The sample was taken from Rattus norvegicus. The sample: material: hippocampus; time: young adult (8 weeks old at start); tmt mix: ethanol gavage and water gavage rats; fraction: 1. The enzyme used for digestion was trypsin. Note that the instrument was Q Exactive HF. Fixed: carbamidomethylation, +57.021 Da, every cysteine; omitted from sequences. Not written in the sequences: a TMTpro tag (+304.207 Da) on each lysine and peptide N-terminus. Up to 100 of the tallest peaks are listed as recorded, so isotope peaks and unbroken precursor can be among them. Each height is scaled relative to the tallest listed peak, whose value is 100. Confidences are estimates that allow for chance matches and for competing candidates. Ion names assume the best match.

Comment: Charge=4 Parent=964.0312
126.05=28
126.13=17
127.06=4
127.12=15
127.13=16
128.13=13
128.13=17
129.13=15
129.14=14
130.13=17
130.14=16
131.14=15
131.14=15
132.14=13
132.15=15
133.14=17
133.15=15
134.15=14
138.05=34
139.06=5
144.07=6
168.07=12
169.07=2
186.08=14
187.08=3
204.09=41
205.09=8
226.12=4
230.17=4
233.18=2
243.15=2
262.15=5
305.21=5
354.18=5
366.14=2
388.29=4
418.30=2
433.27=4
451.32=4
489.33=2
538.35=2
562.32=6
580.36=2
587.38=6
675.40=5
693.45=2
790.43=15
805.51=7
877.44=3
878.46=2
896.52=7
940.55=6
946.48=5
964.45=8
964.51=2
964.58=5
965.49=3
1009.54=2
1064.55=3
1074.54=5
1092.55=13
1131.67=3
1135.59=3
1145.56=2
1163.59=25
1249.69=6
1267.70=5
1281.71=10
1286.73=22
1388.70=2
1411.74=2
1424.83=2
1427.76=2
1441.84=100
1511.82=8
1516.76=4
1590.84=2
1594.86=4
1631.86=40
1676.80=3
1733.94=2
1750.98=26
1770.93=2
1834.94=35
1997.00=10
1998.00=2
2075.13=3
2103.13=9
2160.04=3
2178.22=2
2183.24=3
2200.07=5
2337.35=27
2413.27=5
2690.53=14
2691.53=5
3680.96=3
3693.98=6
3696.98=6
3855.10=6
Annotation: 451.32 [y_1 +K]; 538.35 [y_2 +S]; 805.51 [y_5 +PGL]; 1131.67 [y_8 +PTQ]; 1441.84 [y_11 +PGR]; 1750.98 [y_14 +PPD]; 2337.35 [y_17 +PGK]; 2690.53 [y_20 +PQQ]; 433.27 [b_1 +Q]; 562.32 [b_2 +E]; 675.40 [b_3 +L]; 790.43 [b_4 +D]; 1092.55 [b_7 +SSQ]; 1163.59 [b_8 +A]; 1388.70 [b_10 +PQ]; 1516.76 [b_11 +Q]; 2103.13 [b_14 +PGK]; 1424.83 [y_11-NH3]; 1733.94 [y_14-NH3]; 946.48 [b_6-H2O]; 1074.54 [b_7-H2O]; 1064.55 [a_7]; 1135.59 [a_8]; 2075.13 [a_14]; 226.12 [PQ internal]; 354.18 [PQQ internal]; 587.38 [PGK internal]; 896.52 [PGKPPD internal]; 940.55 [PQQPGK internal]; 305.21 [cleaved tag]; 126.13 [tag reporter]; 127.12 [tag reporter]; 127.13 [tag reporter]; 128.13 [tag reporter]; 128.13 [tag reporter]; 129.13 [tag reporter]; 129.14 [tag reporter]; 130.13 [tag reporter]; 130.14 [tag reporter]; 131.14 [tag reporter]; 131.14 [tag reporter]; 132.14 [tag reporter]; 132.15 [tag reporter]; 133.14 [tag reporter]; 133.15 [tag reporter]; 134.15 [tag reporter]; 2691.53 [y_20 isotope]
Suggested sequence: QELDSSQAPQQPGKPPDPGRPTQPGLSK - 0.99
Matched intensity: 59%
Cleavages seen: 14 of 27
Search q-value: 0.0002
Source protein: Protein piccolo (Pclo, Q9JKS6)
Location: 81-108
Protein's organism: Rattus norvegicus
Observed mass: 3852.096 Da